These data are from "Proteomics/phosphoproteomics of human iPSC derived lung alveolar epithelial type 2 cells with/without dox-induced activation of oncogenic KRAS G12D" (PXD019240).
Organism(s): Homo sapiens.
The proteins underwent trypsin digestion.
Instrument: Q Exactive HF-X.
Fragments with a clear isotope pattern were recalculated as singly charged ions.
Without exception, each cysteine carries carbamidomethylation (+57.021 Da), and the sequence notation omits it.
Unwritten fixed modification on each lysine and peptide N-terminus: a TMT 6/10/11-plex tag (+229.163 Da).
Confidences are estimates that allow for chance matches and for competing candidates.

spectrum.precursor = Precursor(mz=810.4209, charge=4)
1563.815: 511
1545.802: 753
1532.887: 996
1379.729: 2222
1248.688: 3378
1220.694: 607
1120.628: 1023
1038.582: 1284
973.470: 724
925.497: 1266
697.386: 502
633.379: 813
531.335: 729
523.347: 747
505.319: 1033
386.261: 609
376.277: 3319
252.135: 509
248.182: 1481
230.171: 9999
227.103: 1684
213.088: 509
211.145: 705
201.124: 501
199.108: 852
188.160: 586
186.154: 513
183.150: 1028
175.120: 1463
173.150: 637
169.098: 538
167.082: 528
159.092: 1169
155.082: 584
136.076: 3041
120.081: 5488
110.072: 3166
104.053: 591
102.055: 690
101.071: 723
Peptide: KESTSEQMPSFPEMVYYIQEK
Probability correct: 90%
Formula: C137[13C]12H231N28[15N]3O44S2 | Theoretical neutral mass: 3237.6546 Da | Precursor mass error: -0.0 ppm | Intensity explained: 59% | Bond coverage: 7 of 20 | Source protein: Proteasome adapter and scaffold protein ECM29 (ECPAS, Q5VYK3) | Protein positions: 547-567 | Protein's organism: Homo sapiens | Order not fixed by the main ion series: K1-E6, P9-S10, F11-I18
Labelled peaks:
* 376.277 = y1
* 505.319 = y2
* 633.379 = y3
* 1120.628 = b6
* 1248.688 = b7
* 1379.729 = b8
* 1563.815 = b10
* 1545.802 = b10-H2O
* 1220.694 = a7
* 101.071 = Imm-Q
* 102.055 = Imm-E
* 104.053 = Imm-M
* 120.081 = Imm-F
* 136.076 = Imm-Y
* 230.171 = whole tag